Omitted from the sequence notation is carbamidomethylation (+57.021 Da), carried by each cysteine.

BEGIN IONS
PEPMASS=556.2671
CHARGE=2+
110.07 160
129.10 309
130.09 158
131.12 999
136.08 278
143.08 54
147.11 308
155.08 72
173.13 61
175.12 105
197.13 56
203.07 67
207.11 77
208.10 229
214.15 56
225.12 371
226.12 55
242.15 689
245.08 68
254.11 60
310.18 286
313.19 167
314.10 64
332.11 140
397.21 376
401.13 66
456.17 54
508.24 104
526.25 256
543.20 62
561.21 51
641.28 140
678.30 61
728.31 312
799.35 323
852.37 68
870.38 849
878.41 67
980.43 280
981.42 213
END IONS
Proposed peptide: LQAASDESYK 0.99
Monoisotopic mass: 1110.5193 Da
Mass error: +0.3 ppm
Bond coverage: 8 of 9
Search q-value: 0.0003
Order not fixed by the main ion series: L1-Q2
Assignments: y1 (147.11); y2 (310.18); y3 (397.21); y4 (526.25); y5 (641.28); y6 (728.31); y7 (799.35); y8 (870.38); b2 (242.15); b3 (313.19); y1-18 (129.10); y1-17 (130.09); y4-18 (508.24); y8-18 (852.37); y9-18 (980.43); y9-17 (981.42); b2-17 (225.12); a2 (214.15); int. AA (143.08); int. SD (203.07); int. DE (245.08); int. SDE-18 (314.10); int. SDE (332.11); Y immonium (136.08)

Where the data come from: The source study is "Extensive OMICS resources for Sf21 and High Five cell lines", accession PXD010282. Species in the dataset: Spodoptera frugiperda and Trichoplusia ni. Sample details: strain: Sf21; material: cells; extract: tryptic peptides, high pH reversed-phase prefractionated; method: MaxQuant Andromeda peak list, HCD FTMS. Cleaved with trypsin. Charge deconvolution was applied to those fragments whose charge was readable.